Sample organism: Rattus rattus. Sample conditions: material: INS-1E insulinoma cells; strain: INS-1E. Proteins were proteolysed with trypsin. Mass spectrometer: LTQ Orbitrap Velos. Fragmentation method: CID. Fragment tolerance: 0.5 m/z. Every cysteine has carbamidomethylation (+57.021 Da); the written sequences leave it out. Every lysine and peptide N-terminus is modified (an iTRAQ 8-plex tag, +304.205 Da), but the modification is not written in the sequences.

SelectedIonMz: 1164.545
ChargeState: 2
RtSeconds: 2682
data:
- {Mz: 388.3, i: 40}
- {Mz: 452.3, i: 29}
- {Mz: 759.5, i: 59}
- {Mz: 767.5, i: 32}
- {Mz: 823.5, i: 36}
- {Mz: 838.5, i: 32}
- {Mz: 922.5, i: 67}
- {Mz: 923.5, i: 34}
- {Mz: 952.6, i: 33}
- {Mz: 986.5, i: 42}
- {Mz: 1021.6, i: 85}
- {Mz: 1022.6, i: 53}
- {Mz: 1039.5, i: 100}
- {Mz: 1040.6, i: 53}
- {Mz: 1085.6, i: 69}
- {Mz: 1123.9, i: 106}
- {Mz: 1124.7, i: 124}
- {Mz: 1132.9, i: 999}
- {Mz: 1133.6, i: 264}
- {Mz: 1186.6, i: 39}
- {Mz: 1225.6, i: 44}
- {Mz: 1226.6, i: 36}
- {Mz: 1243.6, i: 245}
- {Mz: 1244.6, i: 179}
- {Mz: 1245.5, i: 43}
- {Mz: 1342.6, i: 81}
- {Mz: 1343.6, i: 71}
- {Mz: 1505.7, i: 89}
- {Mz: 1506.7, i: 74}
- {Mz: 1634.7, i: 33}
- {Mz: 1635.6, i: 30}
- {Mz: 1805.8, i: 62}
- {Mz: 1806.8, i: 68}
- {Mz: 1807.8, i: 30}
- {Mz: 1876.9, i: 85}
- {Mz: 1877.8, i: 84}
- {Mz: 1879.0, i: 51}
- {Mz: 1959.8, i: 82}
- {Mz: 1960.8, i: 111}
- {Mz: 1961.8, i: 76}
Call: M(+15.99)AGNEYVGFSNATFQSER (0.99)
Modified residues: oxidation on M1; Calculated monoisotopic mass: 2327.0795 Da; From protein: Glutaminase kidney isoform, mitochondrial (Gls, P13264); Location: 370-387
What each peak is:
452.3	b1
767.5	y6
823.5	b5
838.5	y7
952.6	y8
986.5	b6
1021.6	y9-H2O
1022.6	y9-H2O iso1
1039.5	y9
1040.6	y9 iso1
1085.6	b7
1124.7	b8-H2O
1186.6	y10
1225.6	y11-H2O
1243.6	y11
1244.6	y11 iso1
1342.6	y12
1343.6	y12 iso1
1505.7	y13
1506.7	y13 iso1
1805.8	y16
1806.8	y16 iso1
1876.9	y17
1877.8	y17 iso1